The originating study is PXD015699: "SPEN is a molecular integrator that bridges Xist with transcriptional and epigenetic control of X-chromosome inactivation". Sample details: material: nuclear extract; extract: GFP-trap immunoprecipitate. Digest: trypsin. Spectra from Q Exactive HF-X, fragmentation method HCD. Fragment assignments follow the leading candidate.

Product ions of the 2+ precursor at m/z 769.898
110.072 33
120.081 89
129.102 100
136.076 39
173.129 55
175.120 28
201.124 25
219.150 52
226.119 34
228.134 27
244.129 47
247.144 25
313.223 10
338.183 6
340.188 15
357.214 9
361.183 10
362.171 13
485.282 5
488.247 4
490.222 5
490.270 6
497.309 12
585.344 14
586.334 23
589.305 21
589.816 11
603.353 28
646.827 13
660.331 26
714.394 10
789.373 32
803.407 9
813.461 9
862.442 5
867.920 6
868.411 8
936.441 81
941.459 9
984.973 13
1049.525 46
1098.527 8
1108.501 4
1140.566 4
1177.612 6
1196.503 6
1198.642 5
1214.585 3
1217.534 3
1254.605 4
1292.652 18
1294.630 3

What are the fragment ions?
| m/z | ion |
|---|---|
| 175.12 | y1 |
| 361.18 | y3 |
| 490.22 | y4 |
| 660.33 | y6 |
| 789.37 | y7 |
| 936.44 | y8 |
| 1049.53 | y9 |
| 1177.61 | y10 |
| 1292.65 | y11 |
| 646.83 | y11^2 |
| 247.14 | b2 |
| 362.17 | b3 |
| 490.27 | b4 |
| 603.35 | b5 |
| 589.82 | b10^2 |
| 585.34 | b5-18 |
| 862.44 | b7-17 |
| 219.15 | a2 |
| 244.13 | int DK |
| 357.21 | int DKL |
| 120.08 | immonium F |

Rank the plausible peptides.
FVDKLFEAVEEGR
Probability: 99%

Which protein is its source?
U4/U6 small nuclear ribonucleoprotein Prp3 (Prpf3, Q922U1), residues 62 to 74.